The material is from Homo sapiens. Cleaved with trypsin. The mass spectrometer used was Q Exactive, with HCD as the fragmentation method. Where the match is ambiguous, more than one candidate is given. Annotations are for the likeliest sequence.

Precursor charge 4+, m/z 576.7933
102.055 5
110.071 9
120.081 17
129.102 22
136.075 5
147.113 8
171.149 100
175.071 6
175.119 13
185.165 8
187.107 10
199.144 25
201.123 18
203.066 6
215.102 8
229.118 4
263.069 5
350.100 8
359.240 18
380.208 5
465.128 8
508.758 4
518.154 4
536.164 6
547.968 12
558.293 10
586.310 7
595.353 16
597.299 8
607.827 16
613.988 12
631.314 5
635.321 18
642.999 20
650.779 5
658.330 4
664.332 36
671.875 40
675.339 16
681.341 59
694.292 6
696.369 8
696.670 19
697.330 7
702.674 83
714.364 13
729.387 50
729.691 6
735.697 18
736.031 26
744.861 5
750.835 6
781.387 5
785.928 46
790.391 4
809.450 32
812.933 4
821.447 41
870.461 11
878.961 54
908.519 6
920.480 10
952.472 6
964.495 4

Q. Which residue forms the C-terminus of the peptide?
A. Arginine, R.

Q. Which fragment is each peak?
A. 175.119 -> y1, 359.240 -> y3, 380.208 -> y6^2, 508.758 -> y8^2, 558.293 -> y9^2, 607.827 -> y10^2, 671.875 -> y11^2, 729.387 -> y12^2, 785.928 -> y13^2, 821.447 -> y14^2, 547.968 -> y14^3, 878.961 -> y15^2, 586.310 -> y15^3, 952.472 -> y16^2, 635.321 -> y16^3, 664.332 -> y17^3, 702.674 -> y18^3, 735.697 -> y19^3, 199.144 -> b2, 812.933 -> y14-NH3^2, 920.480 -> y16-CH4SO^2, 171.149 -> a2, 175.071 -> int DS-CO, 187.107 -> int VD-CO, 201.123 -> int LD-CO, 203.066 -> int DS, 215.102 -> int VD, 229.118 -> int LD, 263.069 -> int M(ox)D, 350.100 -> int DSM(ox), 465.128 -> int DSM(ox)D, 102.055 -> Imm-E, 736.031 -> y19^3 isotope

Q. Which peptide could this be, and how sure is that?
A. VVDSM(ox)DALDKVVQEREDALR (prob. 0.99)

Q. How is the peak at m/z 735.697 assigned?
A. Peak at m/z 735.697, assigned y19^3: the last 19 residues (VDSMDALDKVVQEREDALR), charge 3+.

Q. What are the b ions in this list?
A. b2.